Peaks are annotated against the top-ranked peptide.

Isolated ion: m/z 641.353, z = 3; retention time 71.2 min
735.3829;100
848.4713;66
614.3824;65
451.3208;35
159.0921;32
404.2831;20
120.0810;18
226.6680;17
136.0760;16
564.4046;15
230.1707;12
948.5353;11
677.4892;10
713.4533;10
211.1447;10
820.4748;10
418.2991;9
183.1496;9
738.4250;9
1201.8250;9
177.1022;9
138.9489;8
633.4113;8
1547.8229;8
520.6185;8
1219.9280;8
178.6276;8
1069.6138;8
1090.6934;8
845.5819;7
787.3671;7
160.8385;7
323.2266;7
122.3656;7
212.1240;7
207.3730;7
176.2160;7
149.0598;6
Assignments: 451.3208 = y1+ +K[TMTpro], 614.3824 = y2+ +Y, 713.4533 = y3+ +V, 404.2831 = b1+ +[TMTpro]-V, 735.3829 = b4+ +TDD, 848.4713 = b5+ +L, 820.4748 = a5+, 136.0760 = imm(Y)
Call: [TMTpro]-VTDDLVC[Methylthio]LVYK[TMTpro] (99%)
Elemental formula: C74[13C]14H146N14[15N]4O24S2 | Calculated mass: 1921.0550 Da | Matched intensity: 52% | Protein match: Signal recognition particle 9 kDa protein (SRP9, P49458) | Location: 42-52 | Precursor neutral mass: 1921.037 Da

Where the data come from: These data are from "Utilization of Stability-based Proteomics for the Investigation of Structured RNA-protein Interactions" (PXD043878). Organism(s): Homo sapiens. Conditions of this sample: strain: LNCaP; material: nuclear lysate. The peptides come from proteins digested with trypsin. Instrument used: Orbitrap Exploris 480. Fragmentation used: HCD.